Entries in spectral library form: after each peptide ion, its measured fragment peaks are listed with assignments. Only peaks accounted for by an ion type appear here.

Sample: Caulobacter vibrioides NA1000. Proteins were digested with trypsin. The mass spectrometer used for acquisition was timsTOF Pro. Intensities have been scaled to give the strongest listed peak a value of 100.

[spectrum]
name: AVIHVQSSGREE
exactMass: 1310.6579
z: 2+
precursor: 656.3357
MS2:
393.26=1 "a4"
421.25=3 "b4"
514.74=13 "y9++"
518.29=1 "b10++"
520.32=3 "b5"
571.28=6 "y10++"
620.82=1 "y11++"
648.38=2 "b6"
664.29=4 "y6"
792.35=9 "y7"
891.41=10 "y8"
1028.48=2 "y9"
1029.48=3 "y9 13C"
1311.66=100 "precursor"
Estimated confidence: near certain, 99%

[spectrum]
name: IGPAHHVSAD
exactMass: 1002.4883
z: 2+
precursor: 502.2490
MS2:
400.21=9 "b8++"
443.21=15 "PAHH internal"
445.71=29 "y9++"
493.25=18 "precursor-H2O++"
528.23=8 "y5"
684.39=10 "a7"
712.39=12 "b7"
736.34=16 "y7"
833.39=100 "y8"
890.41=41 "y9"
1003.49=65 "precursor"
Estimated confidence: near certain, 99%

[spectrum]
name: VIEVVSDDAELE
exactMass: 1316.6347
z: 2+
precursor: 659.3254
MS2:
243.13=10 "y2-H2O"
318.09=13 "SDD internal"
342.20=81 "b3"
413.28=8 "a4"
417.16=9 "VSDD internal"
429.19=11 "DAEL internal"
441.27=100 "b4"
540.34=31 "b5"
627.36=11 "b6"
857.43=26 "b8"
928.46=43 "b9"
958.43=19 "y9-H2O"
1057.51=29 "b10"
1058.50=29 "b10 13C"
Estimated confidence: near certain, 99%

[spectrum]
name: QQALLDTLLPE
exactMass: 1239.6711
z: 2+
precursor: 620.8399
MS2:
245.11=100 "y2"
358.20=11 "y3"
423.23=8 "b4-H2O"
424.22=37 "b4-NH3"
426.27=5 "QALL internal"
441.24=21 "b4"
537.31=16 "b5-NH3"
554.33=7 "b5"
669.36=24 "b6"
752.40=21 "b7-H2O"
753.38=16 "b7-NH3"
770.40=50 "b7"
865.48=36 "b8-H2O"
866.46=18 "b8-NH3"
883.49=23 "b8"
978.56=16 "b9-H2O"
996.57=12 "b9"
Estimated confidence: near certain, 99%

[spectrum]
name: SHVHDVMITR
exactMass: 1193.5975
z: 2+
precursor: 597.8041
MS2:
225.10=7 "b2"
276.16=2 "y2"
324.17=6 "b3"
403.68=2 "b7++"
436.22=1 "y7++"
461.23=1 "b4"
485.76=5 "y8++"
502.27=2 "y4-H2O"
520.30=3 "y4"
554.29=5 "y9++"
558.25=1 "b5-H2O"
576.26=1 "b5"
619.36=9 "y5"
675.32=1 "b6"
734.39=9 "y6"
871.44=20 "y7"
919.43=1 "b8"
970.51=12 "y8"
1194.60=100 "precursor"
Estimated confidence: near certain, 99%